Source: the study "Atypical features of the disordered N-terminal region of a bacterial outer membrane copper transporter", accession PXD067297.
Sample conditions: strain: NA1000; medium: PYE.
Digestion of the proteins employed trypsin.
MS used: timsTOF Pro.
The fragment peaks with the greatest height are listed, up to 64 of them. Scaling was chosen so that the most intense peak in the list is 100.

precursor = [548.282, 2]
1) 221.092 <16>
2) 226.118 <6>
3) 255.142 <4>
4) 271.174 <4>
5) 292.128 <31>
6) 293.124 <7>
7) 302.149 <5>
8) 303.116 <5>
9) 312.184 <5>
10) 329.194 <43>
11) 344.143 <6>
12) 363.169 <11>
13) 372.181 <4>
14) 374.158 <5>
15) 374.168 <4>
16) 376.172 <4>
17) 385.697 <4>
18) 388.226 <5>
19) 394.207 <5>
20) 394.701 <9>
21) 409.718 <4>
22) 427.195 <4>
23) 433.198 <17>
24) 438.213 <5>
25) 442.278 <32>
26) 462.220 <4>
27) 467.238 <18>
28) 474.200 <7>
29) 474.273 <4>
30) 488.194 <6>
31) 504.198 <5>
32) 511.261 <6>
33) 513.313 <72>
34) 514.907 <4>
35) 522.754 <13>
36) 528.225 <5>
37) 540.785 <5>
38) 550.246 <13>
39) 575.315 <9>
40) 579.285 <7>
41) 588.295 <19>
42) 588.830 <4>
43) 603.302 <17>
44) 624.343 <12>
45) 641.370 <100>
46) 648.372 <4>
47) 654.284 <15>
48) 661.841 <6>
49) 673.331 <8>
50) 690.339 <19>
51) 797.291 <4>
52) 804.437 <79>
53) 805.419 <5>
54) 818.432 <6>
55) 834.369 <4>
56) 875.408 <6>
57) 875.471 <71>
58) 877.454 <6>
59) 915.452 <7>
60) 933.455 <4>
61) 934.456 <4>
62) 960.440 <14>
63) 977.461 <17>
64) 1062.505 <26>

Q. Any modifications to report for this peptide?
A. No modification to report.

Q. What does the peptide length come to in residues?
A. 10 residues in total.

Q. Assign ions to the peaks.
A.
b2+: 221.092
y2-NH3+: 255.142
b3+: 292.128
y3+: 329.194
y7-NH3++: 394.207
y4+: 442.278
y9-NH3++: 511.261
y5+: 513.313
y6-NH3+: 624.343
y6+: 641.370
b6+: 654.284
y7+: 804.437
y8+: 875.471

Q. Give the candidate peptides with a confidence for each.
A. GYAYQAIGPR
How sure: 99%

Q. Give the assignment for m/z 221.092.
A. That's b2+ at m/z 221.092, in other words the first 2 residues (GY), charge 1+.

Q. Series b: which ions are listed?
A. b2, b3 and b6.